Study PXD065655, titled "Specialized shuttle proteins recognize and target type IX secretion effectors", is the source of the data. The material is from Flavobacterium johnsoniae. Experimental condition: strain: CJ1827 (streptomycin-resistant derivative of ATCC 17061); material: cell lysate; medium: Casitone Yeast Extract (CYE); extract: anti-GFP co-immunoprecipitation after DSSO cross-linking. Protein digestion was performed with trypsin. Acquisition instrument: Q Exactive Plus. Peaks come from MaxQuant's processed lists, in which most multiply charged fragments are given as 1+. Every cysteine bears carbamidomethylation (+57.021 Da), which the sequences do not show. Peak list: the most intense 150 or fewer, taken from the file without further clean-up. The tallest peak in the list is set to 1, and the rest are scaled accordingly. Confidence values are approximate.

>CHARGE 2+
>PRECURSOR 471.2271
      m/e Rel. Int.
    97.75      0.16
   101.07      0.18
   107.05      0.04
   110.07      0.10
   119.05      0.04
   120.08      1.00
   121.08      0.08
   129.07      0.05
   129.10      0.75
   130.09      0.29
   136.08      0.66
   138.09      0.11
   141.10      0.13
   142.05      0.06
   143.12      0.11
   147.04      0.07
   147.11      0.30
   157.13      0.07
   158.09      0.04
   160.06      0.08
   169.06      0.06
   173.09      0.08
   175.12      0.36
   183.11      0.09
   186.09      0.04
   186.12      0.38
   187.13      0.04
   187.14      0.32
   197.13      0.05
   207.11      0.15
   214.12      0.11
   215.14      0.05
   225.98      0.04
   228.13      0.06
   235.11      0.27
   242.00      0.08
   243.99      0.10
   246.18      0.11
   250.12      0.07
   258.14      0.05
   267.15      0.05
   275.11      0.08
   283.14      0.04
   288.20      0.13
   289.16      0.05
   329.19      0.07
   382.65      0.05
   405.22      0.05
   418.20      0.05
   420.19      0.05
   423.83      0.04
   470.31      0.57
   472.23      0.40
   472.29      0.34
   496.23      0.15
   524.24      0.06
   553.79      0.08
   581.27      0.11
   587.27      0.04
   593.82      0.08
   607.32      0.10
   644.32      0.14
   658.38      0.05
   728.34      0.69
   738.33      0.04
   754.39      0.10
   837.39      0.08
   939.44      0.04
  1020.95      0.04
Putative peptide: NVFYENR
Estimated confidence: very high, 99%
Modifications: none; Error: -0.7 ppm; Matched intensity: 34%; Cleavages seen: 5 of 6; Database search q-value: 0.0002; Neutral mass: 940.440 Da
Matched peaks: 175.12 (y1) | 289.16 (y2) | 418.20 (y3) | 581.27 (y4) | 728.34 (y5) | 214.12 (b2) | 524.24 (b4) | 158.09 (y1-NH3) | 186.12 (a2) | 120.08 (imm F) | 136.08 (imm Y) | 121.08 (imm F 13C) | 187.13 (a2 13C)